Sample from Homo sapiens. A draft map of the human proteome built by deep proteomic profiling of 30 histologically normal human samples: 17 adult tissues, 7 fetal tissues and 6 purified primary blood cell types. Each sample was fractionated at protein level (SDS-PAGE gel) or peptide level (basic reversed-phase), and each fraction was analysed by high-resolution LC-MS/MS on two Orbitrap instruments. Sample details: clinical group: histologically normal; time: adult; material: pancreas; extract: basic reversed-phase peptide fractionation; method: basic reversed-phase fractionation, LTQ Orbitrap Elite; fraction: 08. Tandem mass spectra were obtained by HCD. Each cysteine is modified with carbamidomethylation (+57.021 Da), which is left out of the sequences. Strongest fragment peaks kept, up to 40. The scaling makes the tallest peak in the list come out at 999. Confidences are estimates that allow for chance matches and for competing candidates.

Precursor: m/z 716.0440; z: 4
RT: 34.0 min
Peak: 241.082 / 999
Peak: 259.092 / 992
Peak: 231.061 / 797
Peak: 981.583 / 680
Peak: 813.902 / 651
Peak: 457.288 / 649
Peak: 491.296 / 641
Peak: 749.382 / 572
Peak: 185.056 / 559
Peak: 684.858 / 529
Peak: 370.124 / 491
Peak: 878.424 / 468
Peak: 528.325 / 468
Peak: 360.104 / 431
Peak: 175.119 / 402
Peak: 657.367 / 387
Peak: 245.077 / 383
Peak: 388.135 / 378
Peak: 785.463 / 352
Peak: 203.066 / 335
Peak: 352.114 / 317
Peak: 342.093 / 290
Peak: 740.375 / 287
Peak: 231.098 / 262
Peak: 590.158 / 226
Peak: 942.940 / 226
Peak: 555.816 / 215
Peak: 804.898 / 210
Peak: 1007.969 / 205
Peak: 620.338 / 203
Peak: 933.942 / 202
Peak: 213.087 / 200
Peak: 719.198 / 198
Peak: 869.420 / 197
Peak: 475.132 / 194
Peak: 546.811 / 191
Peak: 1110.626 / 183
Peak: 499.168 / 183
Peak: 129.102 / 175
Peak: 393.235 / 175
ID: DDEDDEEEEEEEEEEPVKEAPGKR
Chance of being right: 99%
Modified residues: none; Elemental formula: C114H173N29O57; Mass error: -2.1 ppm; Intensity explained: 89%; Bonds covered: 18 of 23; Source protein: Nucleolin (NCL, P19338); Protein's organism: Homo sapiens; Neutral mass: 2860.147 Da; Order not fixed by the main ion series: P16-V17, P21-K23
Fragment assignments:
  175.119 y1
  203.066 a2
  231.061 b2
  231.098 EE-CO internal
  241.082 EE-H2O internal
  245.077 DE internal
  259.092 EE internal
  342.093 b3-H2O
  360.104 b3
  370.124 EEE-H2O internal
  388.135 EEE internal
  393.235 y7 2+
  457.288 y4
  475.132 b4
  491.296 y9 2+
  528.325 y5
  546.811 y10-H2O 2+
  555.816 y10 2+
  590.158 b5
  620.338 y11 2+
  657.367 y6
  684.858 y12 2+
  719.198 b6
  740.375 y13-H2O 2+
  749.382 y13 2+
  785.463 y7
  804.898 y14-H2O 2+
  813.902 y14 2+
  869.420 y15-H2O 2+
  878.424 y15 2+
  933.942 y16-H2O 2+
  942.940 y16 2+
  981.583 y9
  1110.626 y10